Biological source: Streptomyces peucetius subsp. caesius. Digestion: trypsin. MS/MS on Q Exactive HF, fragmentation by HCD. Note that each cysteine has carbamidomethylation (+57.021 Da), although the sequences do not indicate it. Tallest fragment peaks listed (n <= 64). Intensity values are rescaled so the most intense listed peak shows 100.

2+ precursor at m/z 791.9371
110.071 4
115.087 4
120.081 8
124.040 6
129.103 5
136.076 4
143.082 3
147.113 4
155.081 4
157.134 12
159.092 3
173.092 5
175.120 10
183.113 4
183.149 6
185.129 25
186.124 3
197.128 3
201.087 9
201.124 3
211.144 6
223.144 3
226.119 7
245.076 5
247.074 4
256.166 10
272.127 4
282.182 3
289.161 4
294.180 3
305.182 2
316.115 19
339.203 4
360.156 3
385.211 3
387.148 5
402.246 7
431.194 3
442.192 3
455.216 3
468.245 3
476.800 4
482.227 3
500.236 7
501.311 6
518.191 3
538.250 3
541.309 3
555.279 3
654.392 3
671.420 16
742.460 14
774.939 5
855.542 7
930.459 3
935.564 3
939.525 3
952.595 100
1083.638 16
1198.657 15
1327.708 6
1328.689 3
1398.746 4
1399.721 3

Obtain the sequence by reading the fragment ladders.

Precursor: m/z 791.9371; charge: 2+; neutral mass: 1581.860 Da.

Series: y; read from: C-terminus; start: water plus a proton (19.018):
y1 175.120: +156.102 = R
y2 289.161: +114.041 = N
y3 402.246: +113.085 = L/I
y4 501.311: +99.065 = V
y6 671.420: +170.109 = perhaps A + V, or G + L/I (order unknown)
y7 742.460: +71.040 = A
y8 855.542: +113.082 = L/I
y9 952.595: +97.053 = P
y10 1083.638: +131.043 = M
y11 1198.657: +115.019 = D
y12 1327.708: +129.051 = E
y13 1398.746: +71.038 = A
Step from the final y ion to the whole peptide (MH+): 184.12 = perhaps A + L/I (order unknown)

b series, N-terminal residue first, counted from a proton (1.007):
b2 185.129: +184.122 = perhaps A + L/I (order unknown)
b3 256.166: +71.037 = A
b4 385.211: +129.045 = E
b5 500.236: +115.025 = D

What the steps support is <184.122>AEDMPLA<170.109>VLNR; they leave the rest open. L is written for L/I.

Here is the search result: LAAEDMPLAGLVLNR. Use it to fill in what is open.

184.122 = LA (calculated 184.121)
170.109 = GL (calculated 170.106)
The whole peptide comes to 1581.855 Da, against 1581.860 measured.

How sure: very strong
Fragment matches: 115.087 internal AA-CO; 143.082 internal AA; 157.134 a2; 173.092 internal AE-CO; 175.120 y1; 183.149 internal PL-CO; 185.129 b2; 201.087 internal AE; 211.144 internal PL; 245.076 internal ED; 247.074 internal DM; 256.166 b3; 282.182 internal PLA; 289.161 y2; 316.115 internal AED; 339.203 internal PLAG; 385.211 b4; 402.246 y3; 476.800 y9^2; 482.227 b5-H2O; 500.236 b5; 501.311 y4; 654.392 y6-NH3; 671.420 y6; 742.460 y7; 855.542 y8; 935.564 y9-NH3; 952.595 y9; 1083.638 y10; 1198.657 y11; 1327.708 y12; 1398.746 y13